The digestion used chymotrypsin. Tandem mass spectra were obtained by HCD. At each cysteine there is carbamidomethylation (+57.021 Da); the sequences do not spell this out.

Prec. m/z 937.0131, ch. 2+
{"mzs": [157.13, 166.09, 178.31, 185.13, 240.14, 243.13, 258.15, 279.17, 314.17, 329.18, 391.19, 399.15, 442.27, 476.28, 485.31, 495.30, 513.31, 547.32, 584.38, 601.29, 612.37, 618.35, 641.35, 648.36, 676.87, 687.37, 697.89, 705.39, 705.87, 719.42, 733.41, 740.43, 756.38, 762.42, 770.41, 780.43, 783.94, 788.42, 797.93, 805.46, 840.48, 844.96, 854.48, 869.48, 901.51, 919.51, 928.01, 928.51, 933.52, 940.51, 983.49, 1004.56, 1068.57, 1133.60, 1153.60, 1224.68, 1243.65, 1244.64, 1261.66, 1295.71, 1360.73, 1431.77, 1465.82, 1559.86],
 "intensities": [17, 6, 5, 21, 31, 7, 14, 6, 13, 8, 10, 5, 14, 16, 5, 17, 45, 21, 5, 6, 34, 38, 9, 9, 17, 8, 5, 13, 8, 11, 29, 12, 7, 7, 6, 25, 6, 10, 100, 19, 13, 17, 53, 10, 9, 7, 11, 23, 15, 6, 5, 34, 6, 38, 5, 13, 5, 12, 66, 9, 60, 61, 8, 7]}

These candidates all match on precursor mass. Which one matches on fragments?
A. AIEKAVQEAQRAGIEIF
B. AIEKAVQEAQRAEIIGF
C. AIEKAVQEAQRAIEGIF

Result: A, AIEKAVQEAQRAGIEIF.

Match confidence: 0.99
Ion assignments: a2 at 157.13; y1 at 166.09; b2 at 185.13; internal EK-H2O at 240.14; internal IE at 243.13; internal EK at 258.15; y2 at 279.17; b3 at 314.17; internal EKA at 329.18; b4 at 442.27; a5 at 485.31; b5-H2O at 495.30; b5 at 513.31; a6 at 584.38; b6 at 612.37; b12++ at 648.36; b13++ at 676.87; b14++ at 733.41; b7 at 740.43; y14++ at 780.43; b15++ at 797.93; y7 at 805.46; y15++ at 844.96; b16++ at 854.48; b8 at 869.48; y16++ at 901.51; p-H2O++ at 928.01; p-NH3++ at 928.51; y8 at 933.52; b9 at 940.51; y9 at 1004.56; b10 at 1068.57; y10 at 1133.60; b11 at 1224.68; y11-H2O at 1243.65; y11-NH3 at 1244.64; y11 at 1261.66; b12 at 1295.71; y12 at 1360.73; y13 at 1431.77; b14 at 1465.82; y14 at 1559.86